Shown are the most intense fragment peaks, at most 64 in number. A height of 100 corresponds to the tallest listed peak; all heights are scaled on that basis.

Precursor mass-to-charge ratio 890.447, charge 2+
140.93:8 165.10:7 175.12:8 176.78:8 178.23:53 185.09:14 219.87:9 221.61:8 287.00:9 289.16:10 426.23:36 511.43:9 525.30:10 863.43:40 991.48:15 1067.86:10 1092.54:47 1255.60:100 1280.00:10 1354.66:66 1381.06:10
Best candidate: PSLQVYTQGSSLTEGGR
Match confidence: 99%
Mods: none; Elemental formula: C75H122N22O28; Backbone bonds with an ion: 8 of 16; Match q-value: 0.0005; Taxon: Trichoplusia ni; Observed mass: 1778.879 Da; Peptide ends: one end was not made by the enzyme; Stretches of unproven order: P1-S2, L3-Q4, G9-E14
Assignments:
- y1, 175.12
- b2, 185.09
- y3, 289.16
- b4, 426.23
- b5, 525.30
- y9, 863.43
- y10, 991.48
- y11, 1092.54
- y12, 1255.60
- y13, 1354.66

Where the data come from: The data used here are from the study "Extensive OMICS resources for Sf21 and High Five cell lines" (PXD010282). Species in the dataset: Spodoptera frugiperda and Trichoplusia ni. Recorded for this sample: strain: High Five; material: cells; extract: tryptic peptides, high pH reversed-phase prefractionated; method: MaxQuant Andromeda peak list, HCD FTMS. Cleaved with trypsin. Multiply charged fragments may be listed at their singly charged m/z, since the data were charge-deconvoluted.